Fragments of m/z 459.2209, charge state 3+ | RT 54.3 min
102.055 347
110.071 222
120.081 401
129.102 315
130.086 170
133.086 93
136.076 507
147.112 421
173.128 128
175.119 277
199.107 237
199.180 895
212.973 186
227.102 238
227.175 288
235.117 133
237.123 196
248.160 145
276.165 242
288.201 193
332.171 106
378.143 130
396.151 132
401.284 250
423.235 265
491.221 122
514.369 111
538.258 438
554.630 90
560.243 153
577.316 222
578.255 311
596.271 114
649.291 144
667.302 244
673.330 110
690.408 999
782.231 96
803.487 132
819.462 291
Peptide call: EEHLSIEDFTR
P(correct): 0.99
Modifications: none
Formula: C59H90N16O22
Theoretical neutral mass: 1374.6416 Da
Explained intensity: 34%
Bonds covered: 7 of 10
Species: Bos taurus
Order not fixed by the main ion series: E1-H3, L4-S5
Interpreted peaks:
mz,ion
102.055,a(1)
110.071,H immonium
120.081,F immonium
175.119,y(1)
276.165,y(2)
378.143,b(3)-18
396.151,b(3)
423.235,y(3)
491.221,b(4)-18
538.258,y(4)
578.255,b(5)-18
596.271,b(5)
649.291,y(5)-18
667.302,y(5)

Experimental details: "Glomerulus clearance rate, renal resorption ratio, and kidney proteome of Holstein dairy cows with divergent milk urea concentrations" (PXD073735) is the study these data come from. Species of origin: Bos taurus. The sample: strain: German Holstein; material: kidney cortex and medulla; medium: total mixed ration, 15% crude protein. Proteolysis: trypsin. MS/MS acquired on Q Exactive HF.